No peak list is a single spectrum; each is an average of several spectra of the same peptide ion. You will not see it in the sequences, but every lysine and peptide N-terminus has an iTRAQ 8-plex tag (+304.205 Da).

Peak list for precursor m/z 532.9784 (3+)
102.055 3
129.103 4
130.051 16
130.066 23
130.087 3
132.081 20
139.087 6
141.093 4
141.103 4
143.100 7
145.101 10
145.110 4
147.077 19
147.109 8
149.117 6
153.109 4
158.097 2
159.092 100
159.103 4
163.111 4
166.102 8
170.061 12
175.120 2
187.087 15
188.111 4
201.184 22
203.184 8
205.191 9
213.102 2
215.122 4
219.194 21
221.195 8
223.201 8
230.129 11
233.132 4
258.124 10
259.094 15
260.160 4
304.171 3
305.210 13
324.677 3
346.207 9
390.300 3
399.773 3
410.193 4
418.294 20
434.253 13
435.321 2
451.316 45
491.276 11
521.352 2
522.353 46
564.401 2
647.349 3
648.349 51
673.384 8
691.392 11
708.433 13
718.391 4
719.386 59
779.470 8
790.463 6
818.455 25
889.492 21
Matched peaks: {"y1": 451.316, "y2": 522.353, "y3": 708.433, "y4": 779.470, "b1": 418.294, "b3": 648.349, "b4": 719.386, "b5": 818.455, "b6": 889.492, "y3-NH3^2": 346.207, "a1": 390.300, "a4": 691.392, "a5": 790.463, "internal AW-CO": 230.129, "internal AW": 258.124, "W immonium": 159.092, "tag ion": 305.210}
ID: IDDAVAWAK
Confidence: 99%
Lower-ranked matches: -
Modifications: only the fixed ones | Bond coverage: 7 of 8 | From protein: Transaldolase B (talB, P0A870) | Residues: 52-60 | Order not fixed by the main ion series: none

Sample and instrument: The sample was prepared from Escherichia coli. Peptides were fragmented with HCD.